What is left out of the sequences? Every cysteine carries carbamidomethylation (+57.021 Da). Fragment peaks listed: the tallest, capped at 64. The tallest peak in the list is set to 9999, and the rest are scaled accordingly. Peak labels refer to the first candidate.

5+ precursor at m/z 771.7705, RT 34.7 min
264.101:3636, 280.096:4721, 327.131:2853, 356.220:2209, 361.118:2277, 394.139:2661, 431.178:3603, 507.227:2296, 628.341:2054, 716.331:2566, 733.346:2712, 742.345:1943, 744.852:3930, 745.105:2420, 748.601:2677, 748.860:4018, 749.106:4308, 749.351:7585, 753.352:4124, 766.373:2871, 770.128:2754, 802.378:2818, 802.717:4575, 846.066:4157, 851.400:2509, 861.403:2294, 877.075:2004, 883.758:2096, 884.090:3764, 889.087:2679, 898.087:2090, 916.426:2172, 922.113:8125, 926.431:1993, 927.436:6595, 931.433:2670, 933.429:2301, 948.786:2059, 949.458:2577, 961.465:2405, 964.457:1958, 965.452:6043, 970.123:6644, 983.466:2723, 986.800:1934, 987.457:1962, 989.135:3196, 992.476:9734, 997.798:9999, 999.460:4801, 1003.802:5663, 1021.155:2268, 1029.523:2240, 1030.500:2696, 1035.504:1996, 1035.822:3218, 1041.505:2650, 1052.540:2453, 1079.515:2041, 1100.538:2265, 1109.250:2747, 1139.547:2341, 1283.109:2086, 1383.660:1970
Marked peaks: y2 280.10, int. LLE 356.22, y3 394.14, b4 431.18, y4 507.23, y6 749.35, b21^3 802.38, b21^3+i 802.72, b22^3 846.07, b23^3 883.76, b23^3+i 884.09, b24^3 922.11, b17^2 961.47, prec^4 964.46, b9 1029.52, b10 1100.54
Possible identities:
- SIDDLEEKVAHAKEENLSMHQMLDQTLLELNNM(+15.99) [90%]
Elemental formula: C161H264N44O59S3; Theoretical neutral mass: 3853.8172 Da; Mass error: -0.3 ppm; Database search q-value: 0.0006; Order taken from the database: S1-D4, L5-V9, H11-L17, S18-Q21, Q25-L27, L28-E29, N32-M33

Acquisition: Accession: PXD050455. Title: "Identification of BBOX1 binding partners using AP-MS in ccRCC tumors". The sample was obtained from Homo sapiens. Experimental condition: material: cell-derived xenograft tumor; extract: HA-agarose immunoprecipitate, tryptic digest. The digesting enzyme was trypsin. Acquisition details: instrument Q Exactive HF, fragmentation HCD.